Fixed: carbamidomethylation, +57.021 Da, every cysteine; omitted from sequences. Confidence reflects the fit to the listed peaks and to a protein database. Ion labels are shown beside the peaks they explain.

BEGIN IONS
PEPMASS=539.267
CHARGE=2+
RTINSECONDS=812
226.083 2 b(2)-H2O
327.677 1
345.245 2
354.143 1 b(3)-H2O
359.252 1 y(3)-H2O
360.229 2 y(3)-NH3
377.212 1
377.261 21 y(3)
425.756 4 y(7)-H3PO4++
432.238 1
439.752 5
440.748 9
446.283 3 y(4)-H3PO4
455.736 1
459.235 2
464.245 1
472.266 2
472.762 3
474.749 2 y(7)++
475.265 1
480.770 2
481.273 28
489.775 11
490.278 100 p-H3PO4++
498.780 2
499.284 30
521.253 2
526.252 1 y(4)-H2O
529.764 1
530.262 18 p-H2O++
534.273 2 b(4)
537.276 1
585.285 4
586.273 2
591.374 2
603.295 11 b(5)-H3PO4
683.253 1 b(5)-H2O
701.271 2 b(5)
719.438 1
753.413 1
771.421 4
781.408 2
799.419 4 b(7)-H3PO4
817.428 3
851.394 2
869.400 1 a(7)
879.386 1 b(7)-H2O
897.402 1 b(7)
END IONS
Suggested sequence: ENQR[Label:13C(6)]S[Phospho]PVR[Label:13C(6)]
Estimated confidence: firm
Other possibilities: none found
Modifications: a heavy SILAC label on R4, phosphorylation on S5 and a heavy SILAC label on R8
Chemical formula: C27[13C]12H69N16O17P
Share of listed intensity explained: 59%
From protein: Peptidyl-prolyl cis-trans isomerase G (PPIG, Q13427)
Residues: 393-400

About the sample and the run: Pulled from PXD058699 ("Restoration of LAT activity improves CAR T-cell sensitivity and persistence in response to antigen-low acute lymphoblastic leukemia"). Sample from Homo sapiens. SDS/TCEP lysis, SP3 digestion with Lys-C/trypsin, TiO2 then Fe-NTA phosphopeptide enrichment, high-pH C18 fractionation into 12 concatenated fractions; SILAC (light/medium/heavy) analysed on Q Exactive HF-X. Sample conditions: strain: Jurkat (CD22BBz CAR clone) co-incubated with NALM6; material: cells; time: 15 min co-incubation; extract: phosphopeptides (TiO2 and Fe-NTA enrichment); fraction: high pH fraction 11. The enzyme used for digestion was trypsin. Setup: Q Exactive HF-X, HCD.